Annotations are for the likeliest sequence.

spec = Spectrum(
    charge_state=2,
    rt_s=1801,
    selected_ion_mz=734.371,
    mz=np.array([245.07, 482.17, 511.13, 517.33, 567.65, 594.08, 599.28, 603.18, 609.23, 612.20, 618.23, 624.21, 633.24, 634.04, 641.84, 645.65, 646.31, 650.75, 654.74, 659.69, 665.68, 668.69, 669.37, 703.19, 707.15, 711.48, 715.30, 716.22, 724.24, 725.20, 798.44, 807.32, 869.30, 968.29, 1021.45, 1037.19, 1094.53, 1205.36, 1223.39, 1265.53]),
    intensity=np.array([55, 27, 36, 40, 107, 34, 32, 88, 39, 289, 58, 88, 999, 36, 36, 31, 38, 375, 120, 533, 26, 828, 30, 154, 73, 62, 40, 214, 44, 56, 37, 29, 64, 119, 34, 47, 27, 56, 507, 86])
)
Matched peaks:
* 245.07 = y2
* 869.30 = y8
* 968.29 = y9
* 1265.53 = y12
* 633.24 = y12(2+)
* 599.28 = b6
* 807.32 = b8
* 1094.53 = b11
* 1223.39 = b12
* 612.20 = b12(2+)
* 668.69 = b13(2+)
* 624.21 = y12-18(2+)
* 482.17 = b5-18
* 1205.36 = b12-18
* 603.18 = b12-18(2+)
* 659.69 = b13-18(2+)
* 725.20 = precursor-18(2+)
Sequence: TTPSIVAHDDGELL
Chance of being right: 99%
Molecular formula: C63H102N16O24
Backbone bonds with an ion: 7 of 13
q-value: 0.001
Protein: Chaperone protein DnaK (dnaK, Q9HRY2)
Position in protein: 37-50
Protein's organism: Halobacterium salinarum
Measured neutral mass: 1466.727 Da
Stretches of unproven order: P3-I5, A7-H8, D9-G11

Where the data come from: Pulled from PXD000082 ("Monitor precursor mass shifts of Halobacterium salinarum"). Organisms in this study: Halobacterium salinarum and Homo sapiens. The study monitors systematic precursor mass shifts in high-resolution LC-MS/MS proteomics data, using tryptic digests of Halobacterium salinarum NRC-1 lysates, including a gas vesicle-depleted lysate, and human lung adenocarcinoma cell line lysates. This run is a gas vesicle-depleted lysate of H. salinarum NRC-1. Experimental condition: strain: NRC-1; material: gas vesicle-depleted cell lysate; medium: complex Halobacterium medium with trace metals (CM+). Proteolytic enzyme: trypsin. The fragmentation method was CID, and the measurements were made on LTQ Orbitrap. The fragment scans are low resolution (about ±0.5 m/z).